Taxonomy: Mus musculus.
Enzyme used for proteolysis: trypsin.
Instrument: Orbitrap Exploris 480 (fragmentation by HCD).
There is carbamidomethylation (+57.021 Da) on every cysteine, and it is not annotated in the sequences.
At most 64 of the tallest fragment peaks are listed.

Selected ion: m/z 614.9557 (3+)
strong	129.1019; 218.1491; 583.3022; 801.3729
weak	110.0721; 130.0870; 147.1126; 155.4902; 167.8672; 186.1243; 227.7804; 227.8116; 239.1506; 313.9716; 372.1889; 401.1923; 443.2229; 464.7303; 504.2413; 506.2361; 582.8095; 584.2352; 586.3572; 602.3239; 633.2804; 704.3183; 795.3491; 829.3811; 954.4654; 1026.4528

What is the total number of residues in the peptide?
Residue count: 19.

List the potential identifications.
GKADAGKDANNPAENGDAK
How sure: 99%
Not ruled out: none

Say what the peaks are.
y1-H2O at 129.1019, y8 at 801.3729, y2 at 218.1491, y7 at 704.3183, b2 at 186.1243, y6 at 633.2804, y5 at 504.2413, y17++ at 829.3811, y8++ at 401.1923, b10++ at 464.7303, PAENGD internal at 584.2352, b4 at 372.1889, b5 at 443.2229, y1 at 147.1126, y10-H2O++ at 506.2361, b3-H2O at 239.1506, y1-NH3 at 130.0870

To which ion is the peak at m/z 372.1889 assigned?
What appears at m/z 372.1889 is b4, namely the first 4 residues (GKAD), charge 1+.

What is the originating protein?
Non-histone chromosomal protein HMG-17 (Hmgn2, P09602), residues 58 to 76.